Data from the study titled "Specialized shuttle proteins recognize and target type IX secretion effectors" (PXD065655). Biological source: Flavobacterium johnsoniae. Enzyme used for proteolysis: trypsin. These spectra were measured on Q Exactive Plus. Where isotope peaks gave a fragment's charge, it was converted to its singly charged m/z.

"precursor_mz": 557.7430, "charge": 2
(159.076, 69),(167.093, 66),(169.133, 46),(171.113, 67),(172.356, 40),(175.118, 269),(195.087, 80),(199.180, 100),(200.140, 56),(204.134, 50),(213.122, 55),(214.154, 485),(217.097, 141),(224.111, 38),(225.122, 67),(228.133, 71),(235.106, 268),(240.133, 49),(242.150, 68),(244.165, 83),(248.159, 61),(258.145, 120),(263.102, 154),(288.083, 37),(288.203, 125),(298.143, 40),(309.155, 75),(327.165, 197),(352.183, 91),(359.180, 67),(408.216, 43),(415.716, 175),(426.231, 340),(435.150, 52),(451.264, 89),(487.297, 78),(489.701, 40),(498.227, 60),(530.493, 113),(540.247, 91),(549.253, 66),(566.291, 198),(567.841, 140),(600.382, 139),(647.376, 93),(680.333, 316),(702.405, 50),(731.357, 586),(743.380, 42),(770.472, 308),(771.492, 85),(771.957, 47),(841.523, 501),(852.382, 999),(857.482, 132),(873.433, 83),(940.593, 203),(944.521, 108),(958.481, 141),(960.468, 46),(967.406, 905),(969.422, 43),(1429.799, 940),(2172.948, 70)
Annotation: y1 +R 175.118 | y2 +L 288.203 | y3 +Y 451.264 | y4 +D 566.291 | y5 +N 680.333 | y6 +D[Carbamidomethyl] 852.382 | y7 +D 967.406 | b2 +FD 263.102 | b3 +D[Carbamidomethyl] 435.150 | a2 235.106
Match: FDD[Carbamidomethyl]NDYLR
Confidence: 90%
Modifications: carbamidomethylation on D3; Calculated monoisotopic mass: 1113.4727 Da; Precursor error: -1.1 ppm; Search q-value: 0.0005